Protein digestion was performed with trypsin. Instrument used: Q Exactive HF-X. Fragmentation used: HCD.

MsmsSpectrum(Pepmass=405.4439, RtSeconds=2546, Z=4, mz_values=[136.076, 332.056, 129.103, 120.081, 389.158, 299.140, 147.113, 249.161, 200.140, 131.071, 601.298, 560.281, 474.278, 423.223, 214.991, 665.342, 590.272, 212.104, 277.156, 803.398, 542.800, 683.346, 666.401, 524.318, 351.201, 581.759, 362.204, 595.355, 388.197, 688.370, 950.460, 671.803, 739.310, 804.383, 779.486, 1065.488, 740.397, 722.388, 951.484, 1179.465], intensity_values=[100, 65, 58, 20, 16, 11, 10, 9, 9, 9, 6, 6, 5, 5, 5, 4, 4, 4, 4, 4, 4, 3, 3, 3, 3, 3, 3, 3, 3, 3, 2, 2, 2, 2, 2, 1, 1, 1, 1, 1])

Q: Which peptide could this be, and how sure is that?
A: LYYNDFDKHFEK, probability 0.99

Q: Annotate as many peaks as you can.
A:
mz,ion
136.076,imm Y
129.103,y1-H2O
120.081,imm F
147.113,y1
249.161,a2
560.281,y4
423.223,y3
590.272,y9²⁺
277.156,b2
803.398,y6
581.759,y9-NH3²⁺
688.370,y5
950.460,y7
671.803,y10²⁺
1065.488,y8

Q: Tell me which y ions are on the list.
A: y1, y3, y4, y5, y6, y7, y8, y9 and y10.

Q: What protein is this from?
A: Plasmodium RESA N-terminal domain-containing protein (PF3D7_0401800, Q8I207), residues 504 to 515.

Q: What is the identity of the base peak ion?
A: m/z 136.076 is labelled imm Y, which refers to the immonium ion of tyrosine.